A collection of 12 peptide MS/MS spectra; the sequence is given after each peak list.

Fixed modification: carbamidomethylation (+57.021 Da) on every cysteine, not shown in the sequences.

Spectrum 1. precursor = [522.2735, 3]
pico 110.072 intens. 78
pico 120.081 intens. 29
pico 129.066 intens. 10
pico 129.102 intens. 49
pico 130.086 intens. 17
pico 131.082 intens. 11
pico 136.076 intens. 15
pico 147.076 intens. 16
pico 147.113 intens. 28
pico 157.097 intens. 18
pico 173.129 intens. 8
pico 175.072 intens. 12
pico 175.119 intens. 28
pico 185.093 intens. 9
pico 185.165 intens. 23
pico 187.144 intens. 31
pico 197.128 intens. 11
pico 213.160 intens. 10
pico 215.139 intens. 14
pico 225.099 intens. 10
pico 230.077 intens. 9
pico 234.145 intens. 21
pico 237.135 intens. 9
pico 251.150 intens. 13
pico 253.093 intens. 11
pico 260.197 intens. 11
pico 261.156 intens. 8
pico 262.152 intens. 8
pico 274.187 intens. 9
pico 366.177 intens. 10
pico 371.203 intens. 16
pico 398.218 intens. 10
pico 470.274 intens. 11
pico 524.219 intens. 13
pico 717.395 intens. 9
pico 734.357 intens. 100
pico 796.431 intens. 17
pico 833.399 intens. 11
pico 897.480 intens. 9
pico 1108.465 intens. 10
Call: SSLDHLTNNLVHSK
Estimated probability: 90%
Close rivals: none found
Elemental formula: C66H109N21O23 | Monoisotopic mass: 1563.8005 Da | Share of listed intensity explained: 35% | Species: Spodoptera frugiperda | Order not shown by the fragments: L3-L10
Fragment ions:
  110.072 Imm-H
  129.102 y1-H2O+
  130.086 y1-NH3+
  147.076 a2+
  147.113 y1+
  175.072 b2+
  234.145 y2+
  366.177 int. LDH
  371.203 y3+
  470.274 y4+

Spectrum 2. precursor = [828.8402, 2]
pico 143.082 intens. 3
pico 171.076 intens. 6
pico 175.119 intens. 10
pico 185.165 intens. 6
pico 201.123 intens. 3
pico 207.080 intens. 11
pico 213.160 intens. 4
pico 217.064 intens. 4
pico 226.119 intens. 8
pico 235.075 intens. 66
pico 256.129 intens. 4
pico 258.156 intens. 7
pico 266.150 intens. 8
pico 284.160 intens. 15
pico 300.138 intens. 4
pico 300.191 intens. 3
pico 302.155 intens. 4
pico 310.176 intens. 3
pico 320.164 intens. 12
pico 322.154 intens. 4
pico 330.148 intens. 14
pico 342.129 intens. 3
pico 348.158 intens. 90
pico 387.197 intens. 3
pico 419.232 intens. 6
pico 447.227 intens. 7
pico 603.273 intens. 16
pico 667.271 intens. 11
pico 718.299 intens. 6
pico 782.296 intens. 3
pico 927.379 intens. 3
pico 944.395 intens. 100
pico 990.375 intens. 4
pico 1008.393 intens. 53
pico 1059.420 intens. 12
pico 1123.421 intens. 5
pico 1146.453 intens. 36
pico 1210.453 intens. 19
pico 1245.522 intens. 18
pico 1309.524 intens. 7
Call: M[Oxidation]SLVSDPEDSEEM[Oxidation]R
Estimated probability: 99%
Close rivals: none found
Elemental formula: C64H105N17O30S2 | Monoisotopic mass: 1655.6655 Da | Share of listed intensity explained: 94% | Order not shown by the fragments: M1-S2, P7-E8, S10-E12
Fragment ions:
  171.076 b2-CH4SO+
  175.119 y1+
  185.165 int. LV-CO
  201.123 int. SL
  207.080 a2+
  213.160 int. LV
  217.064 b2-H2O+
  235.075 b2+
  258.156 y2-CH4SO+
  284.160 b3-CH4SO+
  300.191 int. SLV
  320.164 a3+
  322.154 y2+
  330.148 b3-H2O+
  342.129 int. DPE
  348.158 b3+
  387.197 y3-CH4SO+
  419.232 a4+
  447.227 b4+
  603.273 y5-CH4SO+
  667.271 y5+
  718.299 y6-CH4SO+
  782.296 y6+
  944.395 y8-CH4SO+
  990.375 y8-H2O+
  1008.393 y8+
  1059.420 b10-H2O+
  1123.421 y9+
  1146.453 y10-CH4SO+
  1210.453 y10+
  1245.522 y11-CH4SO+
  1309.524 y11+

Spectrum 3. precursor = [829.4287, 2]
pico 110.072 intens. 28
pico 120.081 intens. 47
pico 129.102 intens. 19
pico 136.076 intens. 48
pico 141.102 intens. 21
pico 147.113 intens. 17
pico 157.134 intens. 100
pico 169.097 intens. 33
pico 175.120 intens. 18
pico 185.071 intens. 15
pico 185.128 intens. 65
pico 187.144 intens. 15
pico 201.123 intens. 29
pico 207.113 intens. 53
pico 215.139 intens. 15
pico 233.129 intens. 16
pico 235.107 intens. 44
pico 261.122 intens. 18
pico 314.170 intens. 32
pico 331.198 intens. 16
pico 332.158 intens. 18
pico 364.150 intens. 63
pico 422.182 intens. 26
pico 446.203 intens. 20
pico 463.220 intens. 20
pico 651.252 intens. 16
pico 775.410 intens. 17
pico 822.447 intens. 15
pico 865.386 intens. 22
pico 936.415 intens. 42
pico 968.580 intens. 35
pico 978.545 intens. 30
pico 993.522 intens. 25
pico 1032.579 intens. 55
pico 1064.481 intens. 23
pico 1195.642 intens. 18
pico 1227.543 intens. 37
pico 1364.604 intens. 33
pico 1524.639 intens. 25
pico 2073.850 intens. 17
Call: SFEVYPIGSSAM[Oxidation]LLK
Estimated probability: 90%
Close rivals: none found
Elemental formula: C76H120N16O23S | Monoisotopic mass: 1656.8433 Da | Share of listed intensity explained: 36% | Order not shown by the fragments: S1-F2, P6-I7, G8-L14
Fragment ions:
  120.081 Imm-F
  129.102 y1-H2O+
  136.076 Imm-Y
  147.113 y1+
  207.113 a2+
  235.107 b2+
  364.150 b3+
  463.220 b4+
  822.447 y8+
  968.580 y10-CH4SO+
  1032.579 y10+
  1195.642 y11+

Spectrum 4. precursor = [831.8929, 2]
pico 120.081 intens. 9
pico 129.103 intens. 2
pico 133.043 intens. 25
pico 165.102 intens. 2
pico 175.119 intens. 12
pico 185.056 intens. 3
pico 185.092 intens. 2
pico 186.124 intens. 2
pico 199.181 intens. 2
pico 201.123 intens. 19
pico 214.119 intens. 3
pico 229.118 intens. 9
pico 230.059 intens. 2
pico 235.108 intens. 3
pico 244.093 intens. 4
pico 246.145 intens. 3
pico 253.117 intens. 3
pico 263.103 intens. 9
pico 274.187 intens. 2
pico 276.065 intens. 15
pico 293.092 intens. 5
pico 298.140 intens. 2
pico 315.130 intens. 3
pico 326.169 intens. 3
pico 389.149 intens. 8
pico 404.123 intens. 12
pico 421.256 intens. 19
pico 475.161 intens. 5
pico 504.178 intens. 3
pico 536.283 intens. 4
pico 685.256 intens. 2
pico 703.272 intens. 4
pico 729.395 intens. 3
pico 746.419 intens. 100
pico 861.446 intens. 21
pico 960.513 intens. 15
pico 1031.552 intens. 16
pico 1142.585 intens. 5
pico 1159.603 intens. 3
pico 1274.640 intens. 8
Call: DLCDQAVDPLDFVR
Estimated probability: 99%
Close rivals: none found
Elemental formula: C71H111N19O25S | Monoisotopic mass: 1661.7719 Da | Share of listed intensity explained: 92% | Order not shown by the fragments: D1-L2, P9-L10
Fragment ions:
  120.081 Imm-F
  133.043 Imm-C(cam)
  175.119 y1+
  201.123 a2+
  229.118 b2+
  235.108 int. DF-CO
  244.093 int. DQ
  263.103 int. DF
  274.187 y2+
  276.065 int. CD
  315.130 int. DQA
  326.169 int. DPL
  389.149 b3+
  404.123 int. CDQ
  421.256 y3+
  475.161 int. CDQA
  504.178 b4+
  536.283 y4+
  685.256 b6-H2O+
  703.272 b6+
  729.395 y6-NH3+
  746.419 y6+
  861.446 y7+
  960.513 y8+
  1031.552 y9+
  1142.585 y10-NH3+
  1159.603 y10+
  1274.640 y11+

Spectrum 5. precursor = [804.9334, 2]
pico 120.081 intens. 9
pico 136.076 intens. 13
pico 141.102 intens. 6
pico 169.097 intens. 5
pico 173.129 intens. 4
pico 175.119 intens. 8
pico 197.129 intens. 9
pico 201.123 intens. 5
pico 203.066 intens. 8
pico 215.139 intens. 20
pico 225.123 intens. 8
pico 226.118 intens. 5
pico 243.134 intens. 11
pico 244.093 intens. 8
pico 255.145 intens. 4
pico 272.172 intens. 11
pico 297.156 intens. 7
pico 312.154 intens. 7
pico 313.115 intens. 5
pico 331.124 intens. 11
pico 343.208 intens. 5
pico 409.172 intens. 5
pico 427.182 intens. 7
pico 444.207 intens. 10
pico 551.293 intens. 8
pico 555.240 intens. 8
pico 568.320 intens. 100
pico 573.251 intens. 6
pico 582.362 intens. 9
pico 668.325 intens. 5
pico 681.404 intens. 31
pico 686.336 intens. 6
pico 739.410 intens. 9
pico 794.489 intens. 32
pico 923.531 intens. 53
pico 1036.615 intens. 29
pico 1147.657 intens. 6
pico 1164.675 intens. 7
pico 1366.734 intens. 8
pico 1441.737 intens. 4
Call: ELSDQLEIIPQAPR
Estimated probability: 99%
Close rivals: none found
Elemental formula: C70H117N19O24 | Monoisotopic mass: 1607.8519 Da | Share of listed intensity explained: 89% | Order not shown by the fragments: E1-L2, S3-D4, P10-Q11
Fragment ions:
  141.102 int. AP-CO
  169.097 int. AP
  173.129 int. LS-CO
  175.119 y1+
  201.123 int. LS
  203.066 int. SD
  215.139 a2+
  225.123 b2-H2O+
  226.118 int. PQ
  243.134 b2+
  244.093 int. DQ
  255.145 y2-NH3+
  272.172 y2+
  297.156 int. PQA
  312.154 b3-H2O+
  313.115 int. SDQ-H2O
  331.124 int. SDQ
  343.208 y3+
  427.182 b4-H2O+
  444.207 int. LSDQ
  551.293 y5-NH3+
  555.240 b5-H2O+
  568.320 y5+
  573.251 b5+
  668.325 b6-H2O+
  681.404 y6+
  686.336 b6+
  794.489 y7+
  923.531 y8+
  1036.615 y9+
  1147.657 y10-NH3+
  1164.675 y10+
  1366.734 y12+

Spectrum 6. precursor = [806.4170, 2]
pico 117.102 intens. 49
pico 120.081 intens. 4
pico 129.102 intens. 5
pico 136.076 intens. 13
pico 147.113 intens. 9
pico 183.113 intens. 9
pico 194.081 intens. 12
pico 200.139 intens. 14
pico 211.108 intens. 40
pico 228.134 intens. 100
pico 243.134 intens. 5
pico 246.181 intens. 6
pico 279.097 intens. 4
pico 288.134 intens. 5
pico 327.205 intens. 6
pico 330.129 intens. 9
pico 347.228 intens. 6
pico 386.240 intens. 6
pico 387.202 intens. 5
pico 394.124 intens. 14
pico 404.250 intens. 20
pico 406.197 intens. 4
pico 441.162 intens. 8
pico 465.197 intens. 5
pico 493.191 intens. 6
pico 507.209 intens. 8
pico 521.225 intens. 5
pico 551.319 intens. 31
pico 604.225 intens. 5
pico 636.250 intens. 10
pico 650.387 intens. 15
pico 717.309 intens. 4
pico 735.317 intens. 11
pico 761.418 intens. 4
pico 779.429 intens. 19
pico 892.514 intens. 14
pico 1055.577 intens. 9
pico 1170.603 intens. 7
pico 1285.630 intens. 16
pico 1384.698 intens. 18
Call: VQVDDYIEVFGTVK
Estimated probability: 99%
Close rivals: none found
Elemental formula: C74H114N16O24 | Monoisotopic mass: 1610.8192 Da | Share of listed intensity explained: 77% | Species: Spodoptera frugiperda | Order not shown by the fragments: V1-Q2
Fragment ions:
  120.081 Imm-F
  129.102 y1-H2O+
  136.076 Imm-Y
  147.113 y1+
  200.139 a2+
  211.108 b2-NH3+
  228.134 b2+
  243.134 int. IE
  246.181 y2+
  279.097 int. DY
  327.205 b3+
  330.129 int. VDD
  347.228 y3+
  386.240 y4-H2O+
  394.124 int. DDY
  404.250 y4+
  406.197 int. YIE
  493.191 int. VDDY
  507.209 int. DDYI
  521.225 int. DYIE
  551.319 y5+
  650.387 y6+
  761.418 y7-H2O+
  779.429 y7+
  892.514 y8+
  1055.577 y9+
  1170.603 y10+
  1285.630 y11+
  1384.698 y12+

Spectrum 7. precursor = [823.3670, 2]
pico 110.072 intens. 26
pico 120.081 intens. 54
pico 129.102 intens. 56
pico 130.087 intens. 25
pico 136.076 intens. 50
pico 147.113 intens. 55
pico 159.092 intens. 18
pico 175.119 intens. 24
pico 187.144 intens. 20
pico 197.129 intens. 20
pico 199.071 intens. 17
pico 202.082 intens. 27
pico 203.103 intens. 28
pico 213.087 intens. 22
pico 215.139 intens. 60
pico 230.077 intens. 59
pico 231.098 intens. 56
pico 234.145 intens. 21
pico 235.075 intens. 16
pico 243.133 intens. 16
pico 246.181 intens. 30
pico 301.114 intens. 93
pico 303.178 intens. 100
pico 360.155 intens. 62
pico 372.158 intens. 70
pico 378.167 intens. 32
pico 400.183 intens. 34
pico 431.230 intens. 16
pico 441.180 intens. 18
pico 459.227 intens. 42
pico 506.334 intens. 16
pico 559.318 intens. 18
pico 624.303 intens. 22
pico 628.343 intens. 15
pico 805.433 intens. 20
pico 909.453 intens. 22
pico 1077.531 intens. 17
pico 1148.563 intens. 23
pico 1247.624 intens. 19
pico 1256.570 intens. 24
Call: EIM[Oxidation]SEMNCEFIVK
Estimated probability: 98%
Close rivals: none found
Elemental formula: C69H112N16O24S3 | Monoisotopic mass: 1644.7198 Da | Share of listed intensity explained: 31% | Order not shown by the fragments: E1-I2, S4-M6, N7-E9, F10-I11
Fragment ions:
  120.081 Imm-F
  129.102 y1-H2O+
  130.087 y1-NH3+
  147.113 y1+
  215.139 a2+
  243.133 b2+
  246.181 y2+
  372.158 b3-H2O+
  506.334 y4+
  909.453 y7+
  1256.570 y10+

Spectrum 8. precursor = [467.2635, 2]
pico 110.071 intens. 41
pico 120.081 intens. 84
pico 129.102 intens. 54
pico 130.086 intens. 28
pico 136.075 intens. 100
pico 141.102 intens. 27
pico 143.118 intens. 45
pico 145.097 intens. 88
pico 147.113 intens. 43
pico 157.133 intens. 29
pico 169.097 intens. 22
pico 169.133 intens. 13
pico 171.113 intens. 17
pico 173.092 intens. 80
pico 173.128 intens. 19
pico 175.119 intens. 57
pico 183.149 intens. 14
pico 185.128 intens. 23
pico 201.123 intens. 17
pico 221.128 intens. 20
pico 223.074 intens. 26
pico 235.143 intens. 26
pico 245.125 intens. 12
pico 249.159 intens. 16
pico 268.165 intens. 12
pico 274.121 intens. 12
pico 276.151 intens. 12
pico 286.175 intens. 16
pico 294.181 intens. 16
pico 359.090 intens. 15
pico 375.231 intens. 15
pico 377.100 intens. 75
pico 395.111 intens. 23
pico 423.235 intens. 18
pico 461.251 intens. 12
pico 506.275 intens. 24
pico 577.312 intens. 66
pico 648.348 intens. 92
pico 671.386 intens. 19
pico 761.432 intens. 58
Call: TALAAMLSR
Estimated probability: 99%
Close rivals: none found
Elemental formula: C39H72N12O12S | Monoisotopic mass: 932.5113 Da | Share of listed intensity explained: 38% | Order not shown by the fragments: T1-A2, L7-S8
Fragment ions:
  145.097 a2+
  173.092 b2+
  175.119 y1+
  245.125 y2-NH3+
  268.165 b3-H2O+
  274.121 int. AAM
  286.175 b3+
  375.231 y3+
  506.275 y4+
  577.312 y5+
  648.348 y6+
  761.432 y7+

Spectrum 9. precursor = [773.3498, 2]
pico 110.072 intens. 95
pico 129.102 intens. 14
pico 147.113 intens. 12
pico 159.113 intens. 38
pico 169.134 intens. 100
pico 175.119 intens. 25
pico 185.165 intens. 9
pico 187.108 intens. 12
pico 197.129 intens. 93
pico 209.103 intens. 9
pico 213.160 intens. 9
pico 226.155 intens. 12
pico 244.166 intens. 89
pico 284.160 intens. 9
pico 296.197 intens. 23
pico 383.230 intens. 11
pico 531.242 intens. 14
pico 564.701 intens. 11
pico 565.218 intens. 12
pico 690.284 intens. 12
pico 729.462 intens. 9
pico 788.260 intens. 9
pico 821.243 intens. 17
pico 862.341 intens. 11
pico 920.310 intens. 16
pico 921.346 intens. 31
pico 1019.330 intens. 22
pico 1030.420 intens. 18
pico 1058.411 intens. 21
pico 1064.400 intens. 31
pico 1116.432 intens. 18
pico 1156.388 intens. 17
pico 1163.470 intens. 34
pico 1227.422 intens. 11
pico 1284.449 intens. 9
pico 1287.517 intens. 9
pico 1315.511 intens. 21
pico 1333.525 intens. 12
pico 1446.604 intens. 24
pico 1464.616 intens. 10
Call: SVPVVSDSEDGDDPK
Estimated probability: 99%
Close rivals: none found
Elemental formula: C63H100N16O29 | Monoisotopic mass: 1544.6842 Da | Share of listed intensity explained: 32% | Species: Spodoptera frugiperda | Order not shown by the fragments: S1-V2, S6-D7, S8-D10, G11-D13
Fragment ions:
  129.102 y1-H2O+
  147.113 y1+
  159.113 a2+
  187.108 b2+
  226.155 y2-H2O+
  244.166 y2+
  284.160 b3+
  296.197 int. VPV
  383.230 b4+
  531.242 y5+
  862.341 y8+
  1064.400 y10+
  1163.470 y11+

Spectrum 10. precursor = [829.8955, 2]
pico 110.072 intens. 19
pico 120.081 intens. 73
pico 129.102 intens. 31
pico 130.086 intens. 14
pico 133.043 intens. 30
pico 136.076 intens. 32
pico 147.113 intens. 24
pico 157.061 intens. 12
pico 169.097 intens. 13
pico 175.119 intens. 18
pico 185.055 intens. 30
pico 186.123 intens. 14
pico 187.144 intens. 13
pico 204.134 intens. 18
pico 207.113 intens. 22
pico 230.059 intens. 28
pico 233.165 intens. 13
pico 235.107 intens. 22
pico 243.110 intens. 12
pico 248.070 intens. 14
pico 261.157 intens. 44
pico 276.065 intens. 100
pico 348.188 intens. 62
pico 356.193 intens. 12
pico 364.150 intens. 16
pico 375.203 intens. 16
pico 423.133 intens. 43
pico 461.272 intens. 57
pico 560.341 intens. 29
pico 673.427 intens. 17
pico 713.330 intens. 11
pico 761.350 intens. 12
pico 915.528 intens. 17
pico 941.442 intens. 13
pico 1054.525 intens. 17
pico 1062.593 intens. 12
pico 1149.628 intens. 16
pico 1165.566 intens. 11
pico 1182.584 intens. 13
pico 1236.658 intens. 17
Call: CDFSSFNQLVLSGGK
Estimated probability: 99%
Close rivals: none found
Elemental formula: C72H111N19O24S | Monoisotopic mass: 1657.7770 Da | Share of listed intensity explained: 71% | Order not shown by the fragments: C1-D2, N7-Q8
Fragment ions:
  120.081 Imm-F
  129.102 y1-H2O+
  130.086 y1-NH3+
  133.043 a1+
  147.113 y1+
  186.123 y2-H2O+
  204.134 y2+
  207.113 int. FS-CO
  235.107 int. FS
  243.110 int. NQ
  248.070 a2+
  261.157 y3+
  276.065 b2+
  348.188 y4+
  356.193 int. NQL
  423.133 b3+
  461.272 y5+
  560.341 y6+
  673.427 y7+
  915.528 y9+
  1062.593 y10+
  1149.628 y11+
  1236.658 y12+

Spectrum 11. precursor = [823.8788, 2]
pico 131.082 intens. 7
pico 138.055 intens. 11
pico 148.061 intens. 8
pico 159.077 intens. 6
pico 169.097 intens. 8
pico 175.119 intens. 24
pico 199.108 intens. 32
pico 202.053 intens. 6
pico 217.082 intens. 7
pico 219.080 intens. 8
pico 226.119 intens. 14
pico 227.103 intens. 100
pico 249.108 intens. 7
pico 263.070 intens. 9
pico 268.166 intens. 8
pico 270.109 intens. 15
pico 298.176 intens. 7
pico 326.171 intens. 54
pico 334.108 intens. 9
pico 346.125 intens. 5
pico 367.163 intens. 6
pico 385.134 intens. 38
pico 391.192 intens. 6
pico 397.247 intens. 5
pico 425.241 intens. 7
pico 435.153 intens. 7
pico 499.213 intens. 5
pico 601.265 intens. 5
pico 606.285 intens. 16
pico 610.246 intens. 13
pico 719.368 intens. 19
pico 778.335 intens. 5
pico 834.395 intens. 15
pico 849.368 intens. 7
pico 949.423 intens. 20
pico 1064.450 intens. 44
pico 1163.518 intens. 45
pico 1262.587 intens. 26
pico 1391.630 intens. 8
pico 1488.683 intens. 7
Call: SAPEVVDDDISQTDR
Estimated probability: 99%
Close rivals: none found
Elemental formula: C66H107N19O30 | Monoisotopic mass: 1645.7431 Da | Share of listed intensity explained: 48% | Order not shown by the fragments: S1-A2, S11-Q12, T13-D14
Fragment ions:
  131.082 a2+
  159.077 b2+
  175.119 y1+
  326.171 int. PEV
  367.163 b4-H2O+
  391.192 y3+
  425.241 int. PEVV
  606.285 y5+
  719.368 y6+
  834.395 y7+
  949.423 y8+
  1064.450 y9+
  1163.518 y10+
  1262.587 y11+
  1391.630 y12+
  1488.683 y13+

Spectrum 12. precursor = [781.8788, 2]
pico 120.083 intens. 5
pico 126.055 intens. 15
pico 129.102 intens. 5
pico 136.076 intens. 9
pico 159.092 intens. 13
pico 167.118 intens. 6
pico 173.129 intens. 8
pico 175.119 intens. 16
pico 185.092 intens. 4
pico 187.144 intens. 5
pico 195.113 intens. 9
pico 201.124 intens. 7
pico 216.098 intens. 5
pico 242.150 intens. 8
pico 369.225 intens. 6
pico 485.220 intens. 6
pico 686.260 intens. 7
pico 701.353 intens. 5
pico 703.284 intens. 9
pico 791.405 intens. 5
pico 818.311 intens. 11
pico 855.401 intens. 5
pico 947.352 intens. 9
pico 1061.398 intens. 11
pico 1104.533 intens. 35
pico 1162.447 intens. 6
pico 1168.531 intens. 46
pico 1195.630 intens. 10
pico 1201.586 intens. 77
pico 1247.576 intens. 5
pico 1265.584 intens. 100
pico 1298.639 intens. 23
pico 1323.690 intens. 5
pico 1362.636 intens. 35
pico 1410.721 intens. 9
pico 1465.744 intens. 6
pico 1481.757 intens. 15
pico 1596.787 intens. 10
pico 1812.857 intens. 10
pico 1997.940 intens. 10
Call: LSPPPSEYM[Oxidation]LGAER
Estimated probability: 90%
Close rivals: none found
Elemental formula: C68H107N17O23S | Monoisotopic mass: 1561.7446 Da | Share of listed intensity explained: 64% | Order not shown by the fragments: L1-S2, P5-E7, Y8-E13
Fragment ions:
  136.076 Imm-Y
  173.129 a2+
  175.119 y1+
  201.124 b2+
  242.150 int. LGA
  791.405 y7-CH4SO+
  855.401 y7+
  1104.533 y10-CH4SO+
  1168.531 y10+
  1201.586 y11-CH4SO+
  1247.576 y11-H2O+
  1265.584 y11+
  1298.639 y12-CH4SO+
  1362.636 y12+

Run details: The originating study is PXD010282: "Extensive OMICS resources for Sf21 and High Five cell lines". The study covers Spodoptera frugiperda and Trichoplusia ni. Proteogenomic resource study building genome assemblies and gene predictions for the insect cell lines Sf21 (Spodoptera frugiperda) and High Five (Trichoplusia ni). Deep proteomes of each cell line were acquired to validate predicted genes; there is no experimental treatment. The protease used was trypsin. Charge deconvolution was applied to those fragments whose charge was readable.